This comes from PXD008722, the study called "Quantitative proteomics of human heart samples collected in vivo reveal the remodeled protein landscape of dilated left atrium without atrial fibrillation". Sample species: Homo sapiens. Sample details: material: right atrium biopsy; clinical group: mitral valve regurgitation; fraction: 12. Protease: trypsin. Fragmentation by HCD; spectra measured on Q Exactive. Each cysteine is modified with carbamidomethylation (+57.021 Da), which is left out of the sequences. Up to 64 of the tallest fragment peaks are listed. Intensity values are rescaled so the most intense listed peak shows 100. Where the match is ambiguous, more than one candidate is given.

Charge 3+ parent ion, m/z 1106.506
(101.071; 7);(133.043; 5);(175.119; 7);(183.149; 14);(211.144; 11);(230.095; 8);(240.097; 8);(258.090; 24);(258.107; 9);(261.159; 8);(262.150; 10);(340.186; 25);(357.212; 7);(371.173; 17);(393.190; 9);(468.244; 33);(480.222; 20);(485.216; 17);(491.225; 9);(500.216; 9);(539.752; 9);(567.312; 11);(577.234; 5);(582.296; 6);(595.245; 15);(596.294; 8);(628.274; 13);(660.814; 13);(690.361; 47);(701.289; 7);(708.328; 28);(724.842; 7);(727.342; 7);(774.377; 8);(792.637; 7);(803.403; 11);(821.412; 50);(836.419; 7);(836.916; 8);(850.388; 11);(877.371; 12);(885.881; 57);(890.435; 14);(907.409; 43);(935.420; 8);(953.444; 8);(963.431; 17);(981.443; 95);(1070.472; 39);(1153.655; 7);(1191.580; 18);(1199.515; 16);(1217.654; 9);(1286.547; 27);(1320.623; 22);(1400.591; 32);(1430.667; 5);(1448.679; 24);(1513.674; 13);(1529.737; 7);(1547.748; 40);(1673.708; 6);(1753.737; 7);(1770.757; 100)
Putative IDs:
1. EAEHQLLCPLEQVPCLNSEYGCPLSMSR 99%
Modified residues: only the fixed ones; Formula: C139H221N39O47S4; Calculated mass: 3316.4985 Da; Explained intensity: 92%; From protein: F-box only protein 40 (FBXO40, Q9UH90); Location: 51-78
Identified fragments:
mz,ion
1770.757,y15
981.443,b8
885.881,y15++
821.412,b7
690.361,y6
907.409,y8
1547.748,b13
1070.472,y9
468.244,int. PLEQ
1400.591,y12
708.328,b6
1286.547,y11
340.186,int. PLE
258.090,int. CP
1448.679,b12
1320.623,b11
480.222,y4
1191.580,b10
371.173,int. LCP
963.431,b8-H2O
485.216,int. QVPC
1199.515,y10
595.245,b5
183.149,int. PL-CO
660.814,b11++
1513.674,y13
877.371,y15-NH3++
850.388,y7
211.144,int. PL
803.403,b7-H2O
567.312,int. PLEQV
262.150,y2
500.216,int. CPLE
539.752,b9++
393.190,y3
258.107,int. EQ
491.225,b8++
230.095,int. CP-CO
774.377,b13++
953.444,a8
935.420,y16++
596.294,b10++
240.097,int. EQ-H2O
101.071,imm Q
724.842,b12++
1753.737,y15-NH3
1529.737,b13-H2O
701.289,int. PCLNSE
175.119,y1
1673.708,y14
1430.667,b12-H2O
577.234,b5-H2O
133.043,imm C(cam)